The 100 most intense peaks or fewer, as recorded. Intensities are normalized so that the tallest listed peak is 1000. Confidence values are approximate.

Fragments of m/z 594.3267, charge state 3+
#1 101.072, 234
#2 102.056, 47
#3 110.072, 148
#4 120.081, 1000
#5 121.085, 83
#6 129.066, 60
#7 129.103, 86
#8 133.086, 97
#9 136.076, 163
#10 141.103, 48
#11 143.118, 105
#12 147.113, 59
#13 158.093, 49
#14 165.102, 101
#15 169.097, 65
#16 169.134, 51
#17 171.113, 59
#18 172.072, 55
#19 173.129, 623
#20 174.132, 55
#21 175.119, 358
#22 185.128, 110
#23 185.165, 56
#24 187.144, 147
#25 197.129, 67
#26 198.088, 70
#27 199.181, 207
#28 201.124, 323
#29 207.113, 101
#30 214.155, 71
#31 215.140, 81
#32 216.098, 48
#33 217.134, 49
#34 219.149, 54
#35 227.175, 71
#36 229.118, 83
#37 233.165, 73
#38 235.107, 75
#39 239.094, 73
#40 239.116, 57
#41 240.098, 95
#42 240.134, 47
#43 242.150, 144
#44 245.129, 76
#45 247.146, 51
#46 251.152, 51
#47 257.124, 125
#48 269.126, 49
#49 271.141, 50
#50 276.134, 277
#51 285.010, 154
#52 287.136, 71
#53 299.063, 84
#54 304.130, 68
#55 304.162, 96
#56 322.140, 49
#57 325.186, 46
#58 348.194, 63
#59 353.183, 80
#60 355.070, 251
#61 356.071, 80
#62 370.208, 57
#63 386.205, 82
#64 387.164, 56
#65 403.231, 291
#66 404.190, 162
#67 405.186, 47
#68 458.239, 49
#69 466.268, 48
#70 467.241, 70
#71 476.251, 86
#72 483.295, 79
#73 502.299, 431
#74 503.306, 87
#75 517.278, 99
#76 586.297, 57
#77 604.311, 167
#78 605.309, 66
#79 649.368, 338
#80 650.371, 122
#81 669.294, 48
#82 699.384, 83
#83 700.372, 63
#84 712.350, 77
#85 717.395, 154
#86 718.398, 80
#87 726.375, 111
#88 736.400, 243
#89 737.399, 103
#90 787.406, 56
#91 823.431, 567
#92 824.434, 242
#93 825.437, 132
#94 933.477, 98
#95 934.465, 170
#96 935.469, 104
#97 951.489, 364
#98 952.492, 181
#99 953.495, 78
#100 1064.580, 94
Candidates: {"SLFQQLIQSSFVVER": "very strong, 99%"}
Modifications: none; Error: +3.6 ppm; Explained intensity: 74%; Cleavages seen: 13 of 14; Source protein: Signal transducer and activator of transcription 1-alpha/beta (STAT1, P42224); Protein's organism: Homo sapiens
Fragment assignments: immonium Q 101.072; immonium E 102.056; immonium F 120.081; immonium F M+1 121.085; y1-NH3 158.093; a2 173.129; a2 M+1 174.132; y1 175.119; internal-QS-H2O 198.088; internal-LI-CO 199.181; b2 201.124; internal-SF-CO 207.113; internal-QL-CO 214.155; internal-QS 216.098; internal-FV-CO 219.149; internal-LI 227.175; internal-VE 229.118; internal-SF 235.107; internal-QL 242.150; internal-FV 247.146; internal-QQ 257.124; internal-FQ 276.134; y2-NH3 287.136; internal-SSF-H2O 304.130; y2 304.162; internal-SSF 322.140; y5(2+) 325.186; b3 348.194; internal-QQL 370.208; y3-NH3 386.205; y3 403.231; internal-FQQ 404.190; b4-H2O 458.239; y8-H2O(2+) 467.241; b4 476.251; internal-QQLI 483.295; y4 502.299; y4 M+1 503.306; internal-LFQQ 517.278; b5-H2O 586.297; b5 604.311; b5 M+1 605.309; y5 649.368; y5 M+1 650.371; b6-H2O 699.384; b6-NH3 700.372; b6 717.395; b6 M+1 718.398; y6 736.400; y6 M+1 737.399; y7 823.431; y7 M+1 824.434; y7 M+2 825.437; y8-H2O 933.477; y8-NH3 934.465; y8-NH3 M+1 935.469; y8 951.489; y8 M+1 952.492; y8 M+2 953.495; y9 1064.580

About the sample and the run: In terms of species, the sample is from Homo sapiens. Sample details: material: breast tumour tissue (FFPE) spiked with super-SILAC mix. Ion dissociation was performed by HCD.